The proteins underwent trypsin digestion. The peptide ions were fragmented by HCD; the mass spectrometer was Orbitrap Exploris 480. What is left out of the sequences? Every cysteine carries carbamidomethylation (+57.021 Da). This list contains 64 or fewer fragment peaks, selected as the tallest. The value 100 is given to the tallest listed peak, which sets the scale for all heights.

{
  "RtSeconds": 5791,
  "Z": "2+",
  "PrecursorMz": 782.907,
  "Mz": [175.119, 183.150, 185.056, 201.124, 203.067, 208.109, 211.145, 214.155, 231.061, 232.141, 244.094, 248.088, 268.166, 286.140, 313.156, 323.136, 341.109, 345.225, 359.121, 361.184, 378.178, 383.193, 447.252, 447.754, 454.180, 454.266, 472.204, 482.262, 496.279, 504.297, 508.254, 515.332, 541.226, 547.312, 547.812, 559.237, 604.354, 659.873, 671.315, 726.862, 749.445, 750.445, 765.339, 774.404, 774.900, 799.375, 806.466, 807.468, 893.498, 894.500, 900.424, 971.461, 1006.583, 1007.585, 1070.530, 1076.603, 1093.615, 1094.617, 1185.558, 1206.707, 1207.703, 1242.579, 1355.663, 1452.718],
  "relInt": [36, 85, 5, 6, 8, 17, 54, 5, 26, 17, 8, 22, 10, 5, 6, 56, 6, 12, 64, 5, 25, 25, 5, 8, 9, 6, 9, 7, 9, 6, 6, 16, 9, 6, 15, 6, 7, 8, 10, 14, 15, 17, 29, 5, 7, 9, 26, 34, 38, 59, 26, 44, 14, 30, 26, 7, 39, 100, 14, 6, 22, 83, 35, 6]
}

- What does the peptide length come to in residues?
  The peptide has 15 residues.

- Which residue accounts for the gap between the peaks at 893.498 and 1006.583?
  The gap equals 113.085 and corresponds to leucine or isoleucine (L/I), which has a residue mass of 113.084.

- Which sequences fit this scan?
    DDQISLSGPHGIIGR (confident, 99%)

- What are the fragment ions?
  y1 = 175.119 | a2 = 203.067 | b2 = 231.061 | y2 = 232.141 | b3-H2O = 341.109 | y3 = 345.225 | b3 = 359.121 | y9^2 = 447.252 | b4 = 472.204 | y5 = 515.332 | b5-H2O = 541.226 | y11^2 = 547.312 | b5 = 559.237 | y7 = 749.445 | precursor-NH3^2 = 774.404 | precursor-NH3^2 iso1 = 774.900 | y8 = 806.466 | y9 = 893.498 | y10 = 1006.583 | y11 = 1093.615 | y12 = 1206.707